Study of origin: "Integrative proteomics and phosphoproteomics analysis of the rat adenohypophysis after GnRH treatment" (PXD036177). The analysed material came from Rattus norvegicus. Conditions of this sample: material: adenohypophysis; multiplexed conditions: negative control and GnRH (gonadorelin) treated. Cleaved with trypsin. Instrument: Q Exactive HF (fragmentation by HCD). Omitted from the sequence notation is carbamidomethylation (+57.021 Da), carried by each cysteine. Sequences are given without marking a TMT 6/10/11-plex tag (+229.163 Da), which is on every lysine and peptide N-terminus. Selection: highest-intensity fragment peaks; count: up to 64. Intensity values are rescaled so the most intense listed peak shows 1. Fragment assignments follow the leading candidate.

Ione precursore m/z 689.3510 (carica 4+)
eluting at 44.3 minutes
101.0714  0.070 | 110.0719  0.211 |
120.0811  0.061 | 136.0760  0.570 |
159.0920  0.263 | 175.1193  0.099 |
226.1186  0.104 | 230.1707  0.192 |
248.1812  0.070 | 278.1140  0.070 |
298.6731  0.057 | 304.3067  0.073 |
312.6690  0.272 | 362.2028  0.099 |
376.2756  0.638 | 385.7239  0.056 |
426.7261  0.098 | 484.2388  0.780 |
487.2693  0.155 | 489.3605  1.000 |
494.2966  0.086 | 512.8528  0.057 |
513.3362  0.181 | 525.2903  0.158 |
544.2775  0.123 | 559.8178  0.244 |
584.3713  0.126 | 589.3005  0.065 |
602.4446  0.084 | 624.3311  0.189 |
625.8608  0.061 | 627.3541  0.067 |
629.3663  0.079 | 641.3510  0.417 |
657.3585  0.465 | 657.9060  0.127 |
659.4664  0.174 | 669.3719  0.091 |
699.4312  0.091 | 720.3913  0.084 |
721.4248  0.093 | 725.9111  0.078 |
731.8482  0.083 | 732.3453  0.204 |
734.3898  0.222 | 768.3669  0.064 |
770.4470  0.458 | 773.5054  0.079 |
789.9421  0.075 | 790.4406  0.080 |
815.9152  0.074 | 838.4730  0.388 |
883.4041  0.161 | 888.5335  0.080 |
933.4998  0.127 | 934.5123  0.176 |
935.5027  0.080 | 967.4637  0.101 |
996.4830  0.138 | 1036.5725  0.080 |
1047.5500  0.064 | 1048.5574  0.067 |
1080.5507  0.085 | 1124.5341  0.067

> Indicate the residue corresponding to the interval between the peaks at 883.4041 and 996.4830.
A residue mass of 113.0841, that of leucine or isoleucine (L/I), matches the observed gap of 113.0789.

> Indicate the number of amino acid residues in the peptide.
It has 18 residues.

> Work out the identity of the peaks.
{"y1 +R": 175.1193, "y4 +HNV": 525.2903, "y6 +QD": 768.3669, "y7 +D": 883.4041, "y8 +L": 996.4830, "y9 +Q": 1124.5341, "b5++": 494.2966, "b6++ +M": 559.8178, "b7++ +Y": 641.3510, "b8++ +W": 734.3898, "b9++ +Y": 815.9152, "imm. Q": 101.0714, "imm. H": 110.0719, "imm. Y": 136.0760, "imm. W": 159.0920, "cleaved tag": 230.1707}

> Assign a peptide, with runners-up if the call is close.
DKDGLMYWYQLDQDHNVR
How sure: 0.99
Not ruled out: none
Likely interfering peptide: GPCIIYNEDNGIIK [z=3] - y1 376.2756, y2 489.3605, b3 544.2775, y3 602.4446, b4 657.3585, y4 659.4664, b5 770.4470, y5 773.5054, y6 888.5335, b7 1047.5500